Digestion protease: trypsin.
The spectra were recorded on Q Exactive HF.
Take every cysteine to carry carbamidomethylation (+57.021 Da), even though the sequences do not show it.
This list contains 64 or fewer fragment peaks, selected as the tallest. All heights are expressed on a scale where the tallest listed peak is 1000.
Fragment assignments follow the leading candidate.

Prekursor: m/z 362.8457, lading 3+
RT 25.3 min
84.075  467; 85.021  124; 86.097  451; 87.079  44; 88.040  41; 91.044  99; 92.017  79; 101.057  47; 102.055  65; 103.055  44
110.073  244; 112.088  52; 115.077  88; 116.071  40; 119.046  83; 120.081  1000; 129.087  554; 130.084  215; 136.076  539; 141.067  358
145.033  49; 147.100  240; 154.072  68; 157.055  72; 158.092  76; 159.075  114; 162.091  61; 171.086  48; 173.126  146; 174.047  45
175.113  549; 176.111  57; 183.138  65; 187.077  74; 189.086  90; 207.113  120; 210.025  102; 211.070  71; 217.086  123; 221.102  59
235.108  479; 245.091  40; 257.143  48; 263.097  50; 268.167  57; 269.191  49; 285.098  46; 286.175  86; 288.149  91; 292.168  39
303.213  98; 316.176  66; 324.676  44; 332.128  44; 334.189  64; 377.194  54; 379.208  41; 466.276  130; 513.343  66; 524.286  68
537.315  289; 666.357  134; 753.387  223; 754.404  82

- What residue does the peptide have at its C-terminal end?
  Arginine, symbol R.

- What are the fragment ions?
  {"303.213": "y2+ +KR", "466.276": "y3+ +Y", "537.315": "y4+ +A", "666.357": "y5+ +E", "753.387": "y6+ +S", "377.194": "y6++", "158.092": "y1-NH3+", "324.676": "y5-H2O++", "159.075": "a2+", "88.040": "imm D", "102.055": "imm E", "112.088": "imm R-NH3", "120.081": "imm F", "136.076": "imm Y"}

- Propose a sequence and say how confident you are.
  ADFSEAYKR
Match confidence: 99%